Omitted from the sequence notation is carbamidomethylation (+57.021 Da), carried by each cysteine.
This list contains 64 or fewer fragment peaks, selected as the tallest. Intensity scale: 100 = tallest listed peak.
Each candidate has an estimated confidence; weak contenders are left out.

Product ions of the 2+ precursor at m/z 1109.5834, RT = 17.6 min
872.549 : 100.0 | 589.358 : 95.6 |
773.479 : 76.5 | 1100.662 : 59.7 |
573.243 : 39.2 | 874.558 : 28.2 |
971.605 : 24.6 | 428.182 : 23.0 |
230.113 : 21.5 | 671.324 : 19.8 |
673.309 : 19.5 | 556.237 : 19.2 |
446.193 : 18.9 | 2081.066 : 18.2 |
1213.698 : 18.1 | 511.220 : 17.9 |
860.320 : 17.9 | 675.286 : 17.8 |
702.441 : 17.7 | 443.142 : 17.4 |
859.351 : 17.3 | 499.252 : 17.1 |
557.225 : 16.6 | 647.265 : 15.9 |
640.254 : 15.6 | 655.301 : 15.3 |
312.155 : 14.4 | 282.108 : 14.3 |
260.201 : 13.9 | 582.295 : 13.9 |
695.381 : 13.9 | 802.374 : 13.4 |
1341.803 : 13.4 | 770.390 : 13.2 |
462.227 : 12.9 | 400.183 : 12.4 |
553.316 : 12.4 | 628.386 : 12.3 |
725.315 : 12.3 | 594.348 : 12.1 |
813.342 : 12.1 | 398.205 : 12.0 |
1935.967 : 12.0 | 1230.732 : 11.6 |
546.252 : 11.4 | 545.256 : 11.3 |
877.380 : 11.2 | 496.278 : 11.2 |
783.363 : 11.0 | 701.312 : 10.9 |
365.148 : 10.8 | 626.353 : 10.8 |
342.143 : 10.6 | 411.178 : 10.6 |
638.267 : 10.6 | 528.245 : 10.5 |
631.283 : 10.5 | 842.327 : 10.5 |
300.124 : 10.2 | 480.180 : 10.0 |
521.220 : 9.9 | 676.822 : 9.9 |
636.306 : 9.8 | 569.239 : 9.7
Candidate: TQSTQENSLQEVVAIDTLLK via the M+1 peak (prob. 0.55); TQSTQEN(deam)SLQEVVAIDTLLK (prob. 0.30)
Marked peaks (best match): {"y_2": 260.201, "y_5": 589.358, "y_6": 702.441, "y_7": 773.479, "y_8": 872.549, "y_9": 971.605, "y_10": 1100.662, "y_12": 1341.803, "b_2": 230.113, "b_5": 546.252, "b_3-17": 300.124, "b_4-18": 400.183, "b_5-18": 528.245, "b_8-17": 859.351}

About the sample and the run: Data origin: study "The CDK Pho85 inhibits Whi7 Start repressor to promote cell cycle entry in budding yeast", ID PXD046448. Sample organism: Saccharomyces cerevisiae. Proteins were subjected to digestion with trypsin.